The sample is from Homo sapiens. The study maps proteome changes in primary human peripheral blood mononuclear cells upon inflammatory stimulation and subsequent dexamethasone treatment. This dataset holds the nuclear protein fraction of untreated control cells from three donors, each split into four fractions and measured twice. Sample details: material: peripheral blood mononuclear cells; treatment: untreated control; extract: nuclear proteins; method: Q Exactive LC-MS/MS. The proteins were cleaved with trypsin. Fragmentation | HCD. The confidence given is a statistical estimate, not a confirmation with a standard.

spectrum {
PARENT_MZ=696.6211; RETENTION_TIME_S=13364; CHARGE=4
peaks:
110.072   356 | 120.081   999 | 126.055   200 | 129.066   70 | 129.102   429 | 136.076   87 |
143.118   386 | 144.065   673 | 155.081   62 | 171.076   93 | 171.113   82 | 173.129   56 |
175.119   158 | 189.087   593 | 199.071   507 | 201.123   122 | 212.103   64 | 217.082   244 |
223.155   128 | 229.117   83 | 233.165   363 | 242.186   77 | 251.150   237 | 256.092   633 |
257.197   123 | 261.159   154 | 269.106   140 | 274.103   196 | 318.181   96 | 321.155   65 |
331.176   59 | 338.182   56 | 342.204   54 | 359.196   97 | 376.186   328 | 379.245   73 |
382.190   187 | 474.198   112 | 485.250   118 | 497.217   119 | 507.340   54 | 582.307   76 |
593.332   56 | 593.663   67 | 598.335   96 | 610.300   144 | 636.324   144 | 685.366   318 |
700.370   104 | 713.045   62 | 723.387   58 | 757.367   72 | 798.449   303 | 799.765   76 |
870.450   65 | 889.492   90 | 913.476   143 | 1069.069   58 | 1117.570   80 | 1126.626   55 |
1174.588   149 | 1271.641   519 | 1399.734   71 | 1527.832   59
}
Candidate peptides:
- DTGIFLDLMHLKKPGGFDISLFYR	99%
Theoretical neutral mass: 2782.4516 Da; Precursor error: +1.3 ppm; Observed mass: 2782.455 Da
Marked peaks: 110.072 immonium H; 120.081 immonium F; 136.076 immonium Y; 143.118 internal GI-CO; 155.081 internal PG; 171.113 internal GI; 173.129 internal IS-CO; 175.119 y1; 189.087 a2; 199.071 b2-H2O; 201.123 internal IS; 212.103 internal PGG; 217.082 b2; 223.155 internal HL-CO; 229.117 internal LD; 233.165 internal IF-CO; 242.186 internal LK; 251.150 internal HL; 256.092 b3-H2O; 257.197 internal KK; 261.159 internal IF; 269.106 internal MH; 274.103 b3; 318.181 internal GIF; 321.155 y2-NH3; 338.182 y2; 342.204 internal LDL; 376.186 internal FLD; 379.245 internal HLK; 382.190 internal LMH; 474.198 internal PGGFD; 485.250 y3; 497.217 internal DLMH; 507.340 internal HLKK; 593.332 y15+++; 593.663 y15+++ isotope; 598.335 y4; 636.324 y11++; 685.366 y5; 700.370 y12++; 713.045 y18+++; 798.449 y6; 799.765 y20+++; 870.450 b23+++; 889.492 y15++; 913.476 y7; 1069.069 y18++; 1117.570 y9; 1174.588 y10; 1271.641 y11; 1399.734 y12; 1527.832 y13